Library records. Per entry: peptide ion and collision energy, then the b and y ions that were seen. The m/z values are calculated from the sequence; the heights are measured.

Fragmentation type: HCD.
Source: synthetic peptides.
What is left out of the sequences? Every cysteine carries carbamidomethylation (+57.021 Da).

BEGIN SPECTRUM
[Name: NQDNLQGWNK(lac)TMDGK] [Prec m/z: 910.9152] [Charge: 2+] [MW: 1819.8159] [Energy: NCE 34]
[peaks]
147.113[133] [y1]
204.134[558] [y2]
243.109[657] [b2]
319.161[516] [y3]
358.136[323] [b3]
450.202[471] [y4]
472.179[335] [b4]
551.249[748] [y5]
585.263[355] [b5]
686.318[24] [b11++]
713.321[31] [b6]
751.365[400] [y6]
770.343[71] [b7]
865.408[592] [y7]
1051.488[195] [y8]
1108.509[999] [y9]
1236.568[241] [y10]
1349.652[117] [y11]
1463.695[93] [y12]
1578.722[131] [y13]
END SPECTRUM

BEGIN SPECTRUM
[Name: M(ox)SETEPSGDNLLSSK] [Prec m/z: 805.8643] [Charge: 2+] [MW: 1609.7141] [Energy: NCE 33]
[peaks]
147.113[316] [y1]
235.075[349] [b2]
321.177[117] [y3]
364.117[263] [b3]
434.261[145] [y4]
465.165[111] [b4]
661.388[114] [y6]
833.436[95] [y8]
1017.521[999] [y10]
1247.611[100] [y12]
END SPECTRUM

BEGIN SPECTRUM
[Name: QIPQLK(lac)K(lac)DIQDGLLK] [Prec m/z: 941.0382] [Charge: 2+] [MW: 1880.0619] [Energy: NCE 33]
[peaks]
147.113[65] [y1]
242.150[71] [b2]
260.197[20] [y2]
339.203[30] [b3]
467.261[396] [b4]
580.345[171] [b5]
651.369[43] [y10++]
771.940[236] [y12++]
780.461[34] [b6]
980.578[38] [b7]
1542.874[999] [y12]
END SPECTRUM

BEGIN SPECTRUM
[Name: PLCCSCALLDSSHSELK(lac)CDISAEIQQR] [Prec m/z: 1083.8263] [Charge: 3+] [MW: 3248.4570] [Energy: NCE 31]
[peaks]
175.119[831] [y1]
211.144[704] [b2]
303.178[158] [y2]
431.236[524] [y3]
531.205[175] [b4]
544.320[319] [y4]
610.290[78] [y10++]
618.237[30] [b5]
831.432[999] [y7]
944.516[460] [y8]
962.389[21] [b8]
1059.543[49] [y9]
1088.003[39] [y18++]
1210.023[129] [b20++]
1219.574[29] [y10]
1236.605[60] [y21++]
1360.137[201] [y23++]
1364.564[46] [b12]
1474.151[324] [b25++]
1532.774[86] [y12]
1538.180[39] [b26++]
1588.655[27] [b14]
END SPECTRUM

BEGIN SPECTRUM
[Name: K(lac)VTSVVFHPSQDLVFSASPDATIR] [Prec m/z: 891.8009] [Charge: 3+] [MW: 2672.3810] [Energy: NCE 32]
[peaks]
175.119[772] [y1]
201.123[999] [b3++]
288.203[65] [y2]
300.192[765] [b2]
336.687[121] [y6++]
380.203[82] [y7++]
389.251[42] [y3]
401.239[522] [b3]
415.722[26] [y8++]
460.288[470] [y4]
488.271[87] [b4]
575.315[68] [y5]
582.306[71] [y11++]
587.340[110] [b5]
672.367[614] [y6]
686.408[21] [b6]
696.362[37] [y13++]
755.899[51] [b13++]
759.400[700] [y7]
760.391[339] [y14++]
805.433[98] [b14++]
830.437[242] [y8]
852.434[97] [y16++]
917.469[326] [y9]
920.963[145] [y17++]
922.483[125] [b16++]
970.536[100] [b8]
994.497[54] [y18++]
1044.031[141] [y19++]
1064.537[780] [y10]
1093.566[39] [y20++]
1107.557[36] [b20++]
1137.082[63] [y21++]
1163.605[211] [y11]
1187.605[258] [y22++]
1193.600[156] [b22++]
1237.140[86] [y23++]
1276.690[19] [y12]
1391.717[56] [y13]
1397.706[49] [b12]
1510.790[20] [b13]
1519.775[19] [y14]
1609.858[22] [b14]
1703.860[103] [y16]
1840.919[32] [y17]
END SPECTRUM

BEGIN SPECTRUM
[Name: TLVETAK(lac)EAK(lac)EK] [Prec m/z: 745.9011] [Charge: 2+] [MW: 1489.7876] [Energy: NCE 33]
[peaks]
147.113[999] [y1]
215.139[546] [b2]
276.155[245] [y2]
314.207[164] [b3]
443.250[168] [b4]
544.298[354] [b5]
547.309[302] [y4]
615.335[316] [b6]
END SPECTRUM

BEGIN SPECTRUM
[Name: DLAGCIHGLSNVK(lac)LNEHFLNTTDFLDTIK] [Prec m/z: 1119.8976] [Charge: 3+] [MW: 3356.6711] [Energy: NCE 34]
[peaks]
147.113[999] [y1]
229.118[896] [b2]
260.197[446] [y2]
300.155[530] [b3]
357.177[437] [b4]
361.245[899] [y3]
426.229[79] [y7++]
476.271[671] [y4]
589.356[270] [y5]
736.424[719] [y6]
782.904[281] [y13++]
824.372[920] [b8]
851.451[180] [y7]
904.447[209] [y15++]
952.499[471] [y8]
960.989[120] [y16++]
965.976[557] [b17++]
1053.546[344] [y9]
1061.047[115] [y17++]
1167.589[857] [y10]
1167.602[857] [y19++]
1211.118[195] [y20++]
1280.673[835] [y11]
1296.171[432] [y22++]
1364.701[239] [y23++]
1385.169[190] [b24++]
1427.742[715] [y12]
1550.800[349] [b14]
1564.801[274] [y13]
1693.843[145] [y14]
1807.886[201] [y15]
1920.970[127] [y16]
END SPECTRUM

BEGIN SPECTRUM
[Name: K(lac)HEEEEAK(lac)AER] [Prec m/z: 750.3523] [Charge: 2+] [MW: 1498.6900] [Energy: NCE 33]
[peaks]
175.119[149] [y1]
338.182[943] [b2]
375.199[99] [y3]
467.225[174] [b3]
575.315[63] [y4]
596.267[36] [b4]
646.352[110] [y5]
650.294[663] [y10++]
725.310[45] [b5]
775.394[133] [y6]
854.353[45] [b6]
904.437[245] [y7]
925.390[48] [b7]
1033.480[445] [y8]
1125.506[68] [b8]
1162.522[999] [y9]
1196.543[47] [b9]
1299.581[102] [y10]
END SPECTRUM

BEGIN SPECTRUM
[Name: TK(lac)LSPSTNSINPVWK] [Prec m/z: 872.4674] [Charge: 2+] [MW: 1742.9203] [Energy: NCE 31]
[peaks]
147.113[259] [y1]
302.171[999] [b2]
333.192[162] [y2]
394.213[6] [b7++]
415.255[293] [b3]
422.240[7] [y7++]
432.261[28] [y3]
502.287[178] [b4]
529.313[251] [y4]
599.340[12] [b5]
621.828[125] [y11++]
643.356[183] [y5]
656.841[36] [b12++]
665.344[60] [y12++]
787.420[12] [b7]
799.415[9] [b14++]
843.472[151] [y7]
957.515[11] [y8]
988.495[23] [b9]
1101.579[3] [b10]
1145.595[31] [y10]
1242.648[368] [y11]
1312.674[3] [b12]
1329.680[220] [y12]
1411.743[12] [b13]
1442.764[150] [y13]
END SPECTRUM

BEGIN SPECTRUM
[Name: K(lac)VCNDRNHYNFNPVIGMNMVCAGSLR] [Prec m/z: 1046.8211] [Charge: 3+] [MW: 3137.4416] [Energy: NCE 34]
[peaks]
175.119[999] [y1]
288.203[283] [y2]
300.192[220] [b2]
1195.538[442] [y11]
1340.120[196] [y23++]
END SPECTRUM